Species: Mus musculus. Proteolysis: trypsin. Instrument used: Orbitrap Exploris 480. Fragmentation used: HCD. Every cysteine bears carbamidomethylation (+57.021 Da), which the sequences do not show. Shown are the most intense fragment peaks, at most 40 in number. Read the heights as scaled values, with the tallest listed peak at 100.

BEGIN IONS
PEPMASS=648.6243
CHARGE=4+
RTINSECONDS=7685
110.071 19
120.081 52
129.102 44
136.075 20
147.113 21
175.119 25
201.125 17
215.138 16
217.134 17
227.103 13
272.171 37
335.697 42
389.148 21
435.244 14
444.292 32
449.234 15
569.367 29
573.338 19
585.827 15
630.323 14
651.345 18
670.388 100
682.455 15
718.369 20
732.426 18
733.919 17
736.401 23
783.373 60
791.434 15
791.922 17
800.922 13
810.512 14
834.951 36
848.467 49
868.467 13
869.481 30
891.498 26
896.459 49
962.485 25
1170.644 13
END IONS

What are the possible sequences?
KVLEVLQLSDALRDDILPELGVR (almost certain)

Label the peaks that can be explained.
175.119 y1+; 335.697 y6++; 444.292 y4+; 569.367 b5+; 573.338 y5+; 670.388 y6+; 682.455 b6+; 733.919 y13++; 791.434 y14++; 810.512 b7+; 834.951 y15++; 848.467 b15++; 891.498 y16++
Looks chimeric with: VIHDNFGIVEGLMTTVHAITATQK [z=4] - 147.113 y1+; 732.426 y7+; 869.481 y8+; 896.459 b8+; 1170.644 y11+